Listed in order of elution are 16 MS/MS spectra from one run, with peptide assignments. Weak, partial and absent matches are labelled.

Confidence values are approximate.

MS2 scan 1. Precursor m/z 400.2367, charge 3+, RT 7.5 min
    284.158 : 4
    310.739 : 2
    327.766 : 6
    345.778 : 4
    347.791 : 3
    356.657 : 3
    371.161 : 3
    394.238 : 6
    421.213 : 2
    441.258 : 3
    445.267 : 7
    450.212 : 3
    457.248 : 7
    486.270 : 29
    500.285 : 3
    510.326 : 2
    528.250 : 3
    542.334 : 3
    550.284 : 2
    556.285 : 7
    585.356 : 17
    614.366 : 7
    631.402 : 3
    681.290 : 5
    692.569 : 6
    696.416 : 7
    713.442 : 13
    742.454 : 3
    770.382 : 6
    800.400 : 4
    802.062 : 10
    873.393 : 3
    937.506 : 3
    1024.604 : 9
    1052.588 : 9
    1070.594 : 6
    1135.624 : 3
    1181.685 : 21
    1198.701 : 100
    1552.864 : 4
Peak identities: 457.25 y3; 585.36 y4; 713.44 y5; 486.27 b4; 614.37 b5; 742.45 b6; 445.27 b7^2; 1052.59 b8; 696.42 y5-17; 1024.60 y8-18; 394.24 parent-18^3; 1198.70 parent
Possible identities:
* RTIDKKFYK | 0.90

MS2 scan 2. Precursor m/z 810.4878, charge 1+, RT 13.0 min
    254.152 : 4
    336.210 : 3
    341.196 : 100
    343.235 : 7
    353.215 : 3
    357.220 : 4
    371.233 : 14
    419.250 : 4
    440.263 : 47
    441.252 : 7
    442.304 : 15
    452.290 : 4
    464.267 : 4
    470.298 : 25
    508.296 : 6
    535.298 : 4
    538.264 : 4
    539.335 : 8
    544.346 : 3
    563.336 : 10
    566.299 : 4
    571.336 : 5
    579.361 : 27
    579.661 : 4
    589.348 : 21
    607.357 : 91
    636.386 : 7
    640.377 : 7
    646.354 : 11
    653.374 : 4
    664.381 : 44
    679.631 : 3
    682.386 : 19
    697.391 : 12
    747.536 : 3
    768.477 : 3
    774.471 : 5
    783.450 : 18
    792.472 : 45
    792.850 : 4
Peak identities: 341.20 y3; 440.26 y4; 539.34 y5; 640.38 y6; 697.39 y7; 371.23 b4; 470.30 b5; 607.36 b6; 664.38 b7; 353.22 b4-18; 452.29 b5-18; 589.35 b6-18; 646.35 b7-18; 343.24 a4; 442.30 a5; 579.36 a6; 636.39 a7; 792.47 parent-18; 336.21 internal VVH; 357.22 internal GTVV
Possible identities:
* LGTVVHGK | 0.99
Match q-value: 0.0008

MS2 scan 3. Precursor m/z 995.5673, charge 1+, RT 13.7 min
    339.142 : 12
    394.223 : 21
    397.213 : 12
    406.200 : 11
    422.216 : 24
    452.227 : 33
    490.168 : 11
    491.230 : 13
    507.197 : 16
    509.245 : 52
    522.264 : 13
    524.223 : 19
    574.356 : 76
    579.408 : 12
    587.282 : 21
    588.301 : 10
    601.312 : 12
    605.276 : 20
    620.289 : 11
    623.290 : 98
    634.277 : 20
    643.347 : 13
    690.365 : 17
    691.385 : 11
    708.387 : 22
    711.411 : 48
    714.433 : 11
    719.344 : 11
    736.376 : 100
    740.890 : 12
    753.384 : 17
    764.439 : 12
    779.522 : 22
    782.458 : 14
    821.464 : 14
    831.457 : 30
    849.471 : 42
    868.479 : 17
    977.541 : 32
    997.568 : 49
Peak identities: 574.36 y5; 711.41 y6; 782.46 y7; 422.22 b4; 509.25 b5; 623.29 b6; 736.38 b7; 849.47 b8; 764.44 y7-18; 491.23 b5-18; 605.28 b6-18; 719.34 b7-17; 831.46 b8-18; 394.22 a4; 708.39 a7; 821.46 a8; 977.54 parent-18; 339.14 internal HSN; 452.23 internal HSNI
Possible identities:
* VNAHSNILK | 0.99
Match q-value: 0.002

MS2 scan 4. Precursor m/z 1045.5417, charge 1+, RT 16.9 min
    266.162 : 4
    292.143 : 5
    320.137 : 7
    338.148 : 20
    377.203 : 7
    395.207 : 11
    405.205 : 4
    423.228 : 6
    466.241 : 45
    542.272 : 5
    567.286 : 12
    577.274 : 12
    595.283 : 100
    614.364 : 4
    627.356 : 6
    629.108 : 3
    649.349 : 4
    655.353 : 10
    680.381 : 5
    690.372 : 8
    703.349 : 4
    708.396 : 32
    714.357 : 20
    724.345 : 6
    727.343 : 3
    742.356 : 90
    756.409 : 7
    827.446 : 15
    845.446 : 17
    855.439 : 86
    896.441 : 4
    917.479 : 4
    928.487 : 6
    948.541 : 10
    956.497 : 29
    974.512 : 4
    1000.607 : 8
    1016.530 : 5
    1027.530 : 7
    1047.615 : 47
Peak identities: 708.40 y6; 845.45 y7; 974.51 y8; 338.15 b3; 466.24 b4; 595.28 b5; 742.36 b6; 855.44 b7; 956.50 b8; 690.37 y6-18; 827.45 y7-18; 577.27 b5-18; 724.35 b6-18; 567.29 a5; 714.36 a6; 928.49 a8; 1027.53 parent-18; 266.16 internal HK; 395.21 internal EHK; 542.27 internal HKEF
Possible identities:
* AEHKEFITA | 0.99
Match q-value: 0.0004

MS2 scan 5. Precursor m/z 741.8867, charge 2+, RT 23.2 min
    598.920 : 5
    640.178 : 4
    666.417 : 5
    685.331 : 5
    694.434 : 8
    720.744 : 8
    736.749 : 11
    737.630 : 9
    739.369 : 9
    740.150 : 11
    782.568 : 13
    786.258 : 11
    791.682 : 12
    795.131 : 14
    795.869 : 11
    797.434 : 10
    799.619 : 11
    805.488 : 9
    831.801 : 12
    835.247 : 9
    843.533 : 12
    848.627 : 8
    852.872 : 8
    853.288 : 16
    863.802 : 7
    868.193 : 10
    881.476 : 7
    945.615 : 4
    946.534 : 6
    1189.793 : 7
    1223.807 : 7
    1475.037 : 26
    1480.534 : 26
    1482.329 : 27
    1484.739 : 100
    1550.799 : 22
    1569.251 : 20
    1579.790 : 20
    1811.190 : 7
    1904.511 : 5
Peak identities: nothing assigned
Possible identities: unassigned

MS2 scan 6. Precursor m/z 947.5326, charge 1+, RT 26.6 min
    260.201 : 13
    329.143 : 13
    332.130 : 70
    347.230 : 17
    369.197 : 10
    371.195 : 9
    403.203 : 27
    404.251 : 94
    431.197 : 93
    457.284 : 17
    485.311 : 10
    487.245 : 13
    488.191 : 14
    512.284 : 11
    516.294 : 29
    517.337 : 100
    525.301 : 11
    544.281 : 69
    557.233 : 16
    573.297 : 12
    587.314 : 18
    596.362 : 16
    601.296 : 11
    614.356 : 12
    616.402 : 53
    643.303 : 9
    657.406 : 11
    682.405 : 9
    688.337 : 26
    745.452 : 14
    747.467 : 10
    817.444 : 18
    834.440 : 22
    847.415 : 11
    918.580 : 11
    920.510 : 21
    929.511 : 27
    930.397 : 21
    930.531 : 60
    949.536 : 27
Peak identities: 260.20 y2; 347.23 y3; 404.25 y4; 517.34 y5; 616.40 y6; 745.45 y7; 332.13 b3; 431.20 b4; 544.28 b5; 601.30 b6; 688.34 b7; 403.20 a4; 516.29 a5; 929.51 parent-18
Possible identities:
* MAEVIGSKL | 0.99
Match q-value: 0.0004

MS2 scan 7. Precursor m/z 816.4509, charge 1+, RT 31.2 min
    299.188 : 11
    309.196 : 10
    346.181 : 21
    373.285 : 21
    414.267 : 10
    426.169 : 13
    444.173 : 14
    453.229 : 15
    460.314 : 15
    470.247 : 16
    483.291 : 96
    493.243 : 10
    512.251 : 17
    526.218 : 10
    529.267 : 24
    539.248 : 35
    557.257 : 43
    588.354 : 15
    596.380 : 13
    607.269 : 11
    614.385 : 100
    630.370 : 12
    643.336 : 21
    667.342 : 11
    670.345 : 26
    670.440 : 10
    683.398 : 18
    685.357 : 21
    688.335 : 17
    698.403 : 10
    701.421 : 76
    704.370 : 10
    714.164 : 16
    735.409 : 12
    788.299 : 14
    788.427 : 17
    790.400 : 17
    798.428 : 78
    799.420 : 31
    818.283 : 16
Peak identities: 373.29 y3; 460.31 y4; 614.39 y6; 701.42 y7; 444.17 b5; 557.26 b6; 685.36 b7; 596.38 y6-18; 539.25 b6-18; 667.34 b7-18; 529.27 a6; 799.42 parent-17; 483.29 internal PGSLK
Possible identities:
* DSPGSLKI | 0.95
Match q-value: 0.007

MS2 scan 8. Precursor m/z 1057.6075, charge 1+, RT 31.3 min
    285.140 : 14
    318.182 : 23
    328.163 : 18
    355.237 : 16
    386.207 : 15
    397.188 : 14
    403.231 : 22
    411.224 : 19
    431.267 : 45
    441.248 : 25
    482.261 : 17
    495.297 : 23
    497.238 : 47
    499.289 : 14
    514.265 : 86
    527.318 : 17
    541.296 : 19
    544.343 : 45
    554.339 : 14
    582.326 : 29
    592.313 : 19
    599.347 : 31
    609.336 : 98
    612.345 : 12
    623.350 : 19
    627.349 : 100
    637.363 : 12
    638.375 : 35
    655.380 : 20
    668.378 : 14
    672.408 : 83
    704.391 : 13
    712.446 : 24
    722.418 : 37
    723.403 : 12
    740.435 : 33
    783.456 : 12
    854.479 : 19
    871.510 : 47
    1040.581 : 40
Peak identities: 318.18 y3; 431.27 y4; 544.34 y5; 672.41 y6; 871.51 y8; 386.21 b4; 514.27 b5; 627.35 b6; 740.44 b7; 854.48 b8; 527.32 y5-17; 655.38 y6-17; 497.24 b5-17; 609.34 b6-18; 722.42 b7-18; 723.40 b7-17; 599.35 a6; 712.45 a7; 1040.58 parent-17; 328.16 internal AQQ; 355.24 internal QLL; 441.25 internal AQQL
Possible identities:
* SVAQQLLNGK | 0.99
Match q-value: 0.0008

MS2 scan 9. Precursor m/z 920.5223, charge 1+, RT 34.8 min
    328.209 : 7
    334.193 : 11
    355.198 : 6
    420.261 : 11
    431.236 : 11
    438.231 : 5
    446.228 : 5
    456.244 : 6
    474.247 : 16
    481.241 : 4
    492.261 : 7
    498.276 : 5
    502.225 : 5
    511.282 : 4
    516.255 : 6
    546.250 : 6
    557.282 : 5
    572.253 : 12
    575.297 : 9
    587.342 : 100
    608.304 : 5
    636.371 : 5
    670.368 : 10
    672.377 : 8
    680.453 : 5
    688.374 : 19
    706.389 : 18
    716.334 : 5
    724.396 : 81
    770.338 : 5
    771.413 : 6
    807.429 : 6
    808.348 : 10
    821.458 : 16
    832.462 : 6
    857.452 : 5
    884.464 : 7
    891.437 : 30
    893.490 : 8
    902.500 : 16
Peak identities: 587.34 y6; 724.40 y7; 821.46 y8; 334.19 b3; 431.24 b4; 575.30 b6; 688.37 b7; 706.39 y7-18; 557.28 b6-18; 670.37 b7-18; 771.41 b8-18; 902.50 parent-18; 355.20 internal PGSI; 456.24 internal PGSIT
Possible identities:
* VPHPGSITI | 0.95
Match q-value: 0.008

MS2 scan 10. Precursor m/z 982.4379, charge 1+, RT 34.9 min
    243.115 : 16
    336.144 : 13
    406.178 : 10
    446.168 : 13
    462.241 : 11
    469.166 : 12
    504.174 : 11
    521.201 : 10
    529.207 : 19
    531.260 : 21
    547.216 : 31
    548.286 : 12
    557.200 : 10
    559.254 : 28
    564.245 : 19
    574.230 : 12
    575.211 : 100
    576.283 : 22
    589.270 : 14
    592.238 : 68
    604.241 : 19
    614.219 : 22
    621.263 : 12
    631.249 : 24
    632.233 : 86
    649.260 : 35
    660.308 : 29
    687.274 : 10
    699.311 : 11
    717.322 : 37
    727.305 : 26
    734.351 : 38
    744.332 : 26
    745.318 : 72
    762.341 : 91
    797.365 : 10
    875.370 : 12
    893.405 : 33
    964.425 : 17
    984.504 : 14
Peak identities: 462.24 y5; 576.28 y6; 521.20 b5; 592.24 b6; 649.26 b7; 762.34 b8; 559.25 y6-17; 504.17 b5-17; 574.23 b6-18; 575.21 b6-17; 631.25 b7-18; 632.23 b7-17; 744.33 b8-18; 745.32 b8-17; 875.37 b9-18; 564.25 a6; 621.26 a7; 734.35 a8; 964.43 parent-18; 406.18 internal YGNA
Possible identities:
* GEYGNAGIMA | 0.99
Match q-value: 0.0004

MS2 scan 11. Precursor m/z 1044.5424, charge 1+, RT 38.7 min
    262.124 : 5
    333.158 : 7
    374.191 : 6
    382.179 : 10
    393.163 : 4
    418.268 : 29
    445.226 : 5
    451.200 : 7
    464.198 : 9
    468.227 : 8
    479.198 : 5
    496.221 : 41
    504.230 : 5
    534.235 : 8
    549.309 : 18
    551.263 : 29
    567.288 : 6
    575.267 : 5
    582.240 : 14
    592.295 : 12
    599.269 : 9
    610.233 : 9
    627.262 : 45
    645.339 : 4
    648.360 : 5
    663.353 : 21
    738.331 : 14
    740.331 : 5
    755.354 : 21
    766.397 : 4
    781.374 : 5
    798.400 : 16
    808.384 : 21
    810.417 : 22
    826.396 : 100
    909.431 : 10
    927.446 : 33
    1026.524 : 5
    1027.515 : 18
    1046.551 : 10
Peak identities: 418.27 y4; 549.31 y5; 663.35 y6; 810.42 y7; 382.18 b3; 496.22 b4; 627.26 b5; 755.35 b6; 826.40 b7; 927.45 b8; 645.34 y6-18; 479.20 b4-17; 610.23 b5-17; 738.33 b6-17; 808.38 b7-18; 909.43 b8-18; 468.23 a4; 599.27 a5; 798.40 a7; 262.12 internal FN; 333.16 internal AFN; 374.19 internal NMK; 393.16 internal FNM; 445.23 internal NMKA; 464.20 internal AFNM
Possible identities:
* YAFNMKATV | 0.90
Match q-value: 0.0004

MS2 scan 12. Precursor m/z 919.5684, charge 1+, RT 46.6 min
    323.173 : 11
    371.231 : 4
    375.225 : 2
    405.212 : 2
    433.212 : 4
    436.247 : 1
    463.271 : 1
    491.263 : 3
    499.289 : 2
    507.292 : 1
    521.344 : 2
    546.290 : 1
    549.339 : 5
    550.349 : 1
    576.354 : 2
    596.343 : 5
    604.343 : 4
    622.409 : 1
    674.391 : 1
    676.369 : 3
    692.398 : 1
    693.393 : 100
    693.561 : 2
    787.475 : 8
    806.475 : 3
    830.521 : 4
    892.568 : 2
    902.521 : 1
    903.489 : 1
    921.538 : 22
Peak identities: 371.23 y4; 499.29 y5; 596.34 y6; 693.39 y7; 806.48 y8; 549.34 b5; 830.52 b8; 676.37 y7-17; 521.34 a5; 902.52 parent-17; 323.17 internal PPQ; 491.26 internal PPQPA; 507.29 internal PQPAL; 604.34 internal PPQPAL; 550.35 b5 iso1
Possible identities:
* LLPPQPALA | 0.98
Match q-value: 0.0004

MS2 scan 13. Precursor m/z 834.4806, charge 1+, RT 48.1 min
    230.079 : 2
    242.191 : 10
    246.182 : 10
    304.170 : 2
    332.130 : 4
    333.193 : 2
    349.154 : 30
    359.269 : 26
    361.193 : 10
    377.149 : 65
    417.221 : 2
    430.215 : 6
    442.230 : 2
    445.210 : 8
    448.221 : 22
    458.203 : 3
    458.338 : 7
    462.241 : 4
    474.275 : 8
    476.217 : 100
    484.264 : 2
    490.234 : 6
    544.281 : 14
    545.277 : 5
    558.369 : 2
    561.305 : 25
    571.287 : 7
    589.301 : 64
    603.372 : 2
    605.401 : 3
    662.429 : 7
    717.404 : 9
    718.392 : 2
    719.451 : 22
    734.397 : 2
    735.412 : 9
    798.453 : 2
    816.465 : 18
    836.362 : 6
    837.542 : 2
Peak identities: 246.18 y2; 359.27 y3; 458.34 y4; 605.40 y5; 662.43 y6; 719.45 y7; 230.08 b3; 377.15 b4; 476.22 b5; 589.30 b6; 717.40 b7; 458.20 b5-18; 571.29 b6-18; 349.15 a4; 448.22 a5; 561.31 a6; 816.47 parent-18; 242.19 internal LK; 304.17 internal GFV; 361.19 internal GGFV
Possible identities:
* DGGFVLKV | 0.98
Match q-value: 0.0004

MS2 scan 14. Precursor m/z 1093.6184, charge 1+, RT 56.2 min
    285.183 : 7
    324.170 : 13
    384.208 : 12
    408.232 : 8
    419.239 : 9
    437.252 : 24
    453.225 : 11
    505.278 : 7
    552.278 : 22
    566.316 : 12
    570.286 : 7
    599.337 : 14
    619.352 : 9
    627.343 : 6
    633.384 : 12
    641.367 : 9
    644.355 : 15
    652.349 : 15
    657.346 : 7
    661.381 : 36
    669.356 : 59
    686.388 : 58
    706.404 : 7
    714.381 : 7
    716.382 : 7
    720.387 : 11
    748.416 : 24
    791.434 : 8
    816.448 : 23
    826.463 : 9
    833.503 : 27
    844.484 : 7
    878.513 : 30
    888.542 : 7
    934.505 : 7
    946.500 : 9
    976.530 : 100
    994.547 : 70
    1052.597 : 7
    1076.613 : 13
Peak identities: 686.39 y6; 408.23 b3; 505.28 b4; 661.38 b5; 748.42 b6; 976.53 b8; 669.36 y6-17; 816.45 y7-17; 644.36 b5-17; 844.48 b7-17; 633.38 a5
Possible identities:
* FLFPRSIDV | 0.99
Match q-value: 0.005

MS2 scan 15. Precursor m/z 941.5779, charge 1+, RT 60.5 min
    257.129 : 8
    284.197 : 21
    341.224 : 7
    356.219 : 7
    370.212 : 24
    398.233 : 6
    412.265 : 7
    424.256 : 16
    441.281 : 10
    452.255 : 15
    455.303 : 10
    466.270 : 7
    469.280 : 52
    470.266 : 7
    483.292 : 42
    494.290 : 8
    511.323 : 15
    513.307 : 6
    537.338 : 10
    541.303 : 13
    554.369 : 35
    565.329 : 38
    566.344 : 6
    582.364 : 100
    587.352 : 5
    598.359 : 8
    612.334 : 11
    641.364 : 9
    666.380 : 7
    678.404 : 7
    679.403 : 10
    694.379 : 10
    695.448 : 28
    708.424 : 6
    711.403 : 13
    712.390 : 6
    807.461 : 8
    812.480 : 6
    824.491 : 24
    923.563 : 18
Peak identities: 284.20 b3; 469.28 b5; 582.36 b6; 695.45 b7; 824.49 b8; 711.40 y7-18; 712.39 y7-17; 452.26 b5-17; 807.46 b8-17; 441.28 a5; 554.37 a6; 923.56 parent-18; 257.13 internal AAN; 341.22 internal NIL; 356.22 internal ILE; 370.21 internal IAAN; 470.27 internal NILE
Possible identities:
* VIAANILEV | 0.99
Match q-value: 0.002

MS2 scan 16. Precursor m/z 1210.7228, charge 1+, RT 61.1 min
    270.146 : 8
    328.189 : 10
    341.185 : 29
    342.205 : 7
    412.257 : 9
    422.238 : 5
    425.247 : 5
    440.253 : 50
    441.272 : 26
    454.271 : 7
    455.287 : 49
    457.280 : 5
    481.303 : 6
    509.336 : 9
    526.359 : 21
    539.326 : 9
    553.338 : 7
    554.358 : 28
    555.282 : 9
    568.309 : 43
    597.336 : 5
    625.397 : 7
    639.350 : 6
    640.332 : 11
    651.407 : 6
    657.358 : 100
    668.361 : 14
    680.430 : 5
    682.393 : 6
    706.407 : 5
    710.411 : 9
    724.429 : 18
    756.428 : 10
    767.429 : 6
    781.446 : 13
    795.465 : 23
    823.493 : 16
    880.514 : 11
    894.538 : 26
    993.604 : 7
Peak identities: 657.36 y7; 756.43 y8; 455.29 b4; 554.36 b5; 651.41 b6; 823.49 b8; 894.54 b9; 993.60 b10; 639.35 y7-18; 640.33 y7-17; 526.36 a5; 270.15 internal PTA; 328.19 internal LDV; 341.19 internal PTAA; 342.21 internal LLD; 425.25 internal LDVP; 440.25 internal PTAAV; 441.27 internal LLDV; 568.31 internal PTAAVQ
Possible identities:
* LLLDVPTAAVQA | 0.99
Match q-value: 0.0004

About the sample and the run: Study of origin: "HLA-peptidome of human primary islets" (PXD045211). Taxonomy: Homo sapiens. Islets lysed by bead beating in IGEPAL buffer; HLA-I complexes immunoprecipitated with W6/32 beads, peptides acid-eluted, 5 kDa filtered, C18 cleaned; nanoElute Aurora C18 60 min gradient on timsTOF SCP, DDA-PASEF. Sample conditions: material: pancreatic islets; clinical group: non-diabetic donor; treatment: none (untreated); extract: HLA class I-bound peptides (W6/32 immunoprecipitation). Digestion enzyme: none used. Acquired on timsTOF SCP.